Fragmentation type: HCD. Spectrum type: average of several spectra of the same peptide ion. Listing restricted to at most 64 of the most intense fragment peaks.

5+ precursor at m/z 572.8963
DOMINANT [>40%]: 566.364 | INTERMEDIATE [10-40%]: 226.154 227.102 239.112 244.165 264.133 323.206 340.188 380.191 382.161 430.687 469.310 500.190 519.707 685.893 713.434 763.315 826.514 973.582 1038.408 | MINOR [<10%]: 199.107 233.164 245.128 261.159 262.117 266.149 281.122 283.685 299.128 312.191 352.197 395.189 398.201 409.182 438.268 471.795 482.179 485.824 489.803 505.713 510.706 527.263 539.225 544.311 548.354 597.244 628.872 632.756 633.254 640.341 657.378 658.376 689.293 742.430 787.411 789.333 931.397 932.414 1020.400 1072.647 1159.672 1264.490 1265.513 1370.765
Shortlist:
  THTC[Carbamidomethyl]PP[Oxidation]C[Carbamidomethyl]PAPELLGGPSVFLFPPKPK 0.45
  THTC[Carbamidomethyl]PPC[Carbamidomethyl]P[Oxidation]APELLGGPSVFLFPPKPK 0.45
Peaks accounted for under the best match:
199.11  internal-PE-CO
226.15  y2-H2O
227.10  internal-PE
233.16  internal-FL-CO
239.11  b2
244.17  y2
245.13  internal-FP
261.16  internal-FL
266.15  internal-PAP
283.69  y5^2+
299.13  b5^2+
323.21  internal-PPK
340.19  internal-PEL
395.19  internal-PAPE
469.31  y4
482.18  b4-H2O
500.19  b4
510.71  b9-H2O^2+
519.71  b9^2+
539.23  internal-PP[Oxidation]C[Carbamidomethyl]PA
544.31  internal-PSVFL
566.36  y5
597.24  b5
628.87  y11^2+
632.76  b11^2+
633.25  b11^2+ iso1
657.38  y12^2+
685.89  y13^2+
689.29  b12^2+
713.43  y6
742.43  y14^2+
826.51  y7
973.58  y8
1020.40  b9-H2O
1038.41  b9
1072.65  y9
1159.67  y10
1264.49  b11
1265.51  b11 iso1
1370.77  y13